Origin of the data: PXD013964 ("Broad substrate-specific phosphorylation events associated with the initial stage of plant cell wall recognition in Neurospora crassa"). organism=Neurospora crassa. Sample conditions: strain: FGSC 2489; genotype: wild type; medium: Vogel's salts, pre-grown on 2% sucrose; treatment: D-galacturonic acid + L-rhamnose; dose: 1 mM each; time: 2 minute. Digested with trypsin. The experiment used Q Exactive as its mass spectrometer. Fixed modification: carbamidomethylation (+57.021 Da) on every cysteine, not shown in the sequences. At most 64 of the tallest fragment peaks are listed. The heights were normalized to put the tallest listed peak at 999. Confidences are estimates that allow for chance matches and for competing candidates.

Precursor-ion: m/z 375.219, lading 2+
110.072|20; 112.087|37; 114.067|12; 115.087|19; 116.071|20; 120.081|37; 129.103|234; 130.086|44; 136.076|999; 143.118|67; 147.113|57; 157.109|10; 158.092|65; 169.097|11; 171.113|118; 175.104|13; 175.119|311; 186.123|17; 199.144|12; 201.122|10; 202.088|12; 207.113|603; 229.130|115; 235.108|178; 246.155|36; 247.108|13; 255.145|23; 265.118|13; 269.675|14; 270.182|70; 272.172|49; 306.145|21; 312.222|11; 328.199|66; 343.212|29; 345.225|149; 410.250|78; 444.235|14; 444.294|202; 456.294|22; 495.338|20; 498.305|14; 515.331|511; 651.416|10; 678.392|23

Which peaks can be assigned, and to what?
y1 +R: 175.119
y2 +A: 246.155
y3 +V: 345.225
y4 +V: 444.294
y5 +A: 515.331
y6 +Y: 678.392
b2 +AY: 235.108
b3 +A: 306.145
y1-H2O: 157.109
y1-NH3: 158.092
y2-NH3: 229.130
y3-NH3: 328.199
y5-NH3: 498.305
a2: 207.113
internal-AV-CO: 143.118
internal-AV: 171.113
internal-VV: 199.144
internal-AVV: 270.182
imm. R-NH3: 112.087
imm. Y: 136.076

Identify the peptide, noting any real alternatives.
AYAVVAR, 99%

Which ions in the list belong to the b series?
b2 and b3.

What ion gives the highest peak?
It is imm. Y at m/z 136.076: the immonium ion of tyrosine.

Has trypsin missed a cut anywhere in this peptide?
There are none.

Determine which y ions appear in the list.
y1, y2, y3, y4, y5 and y6.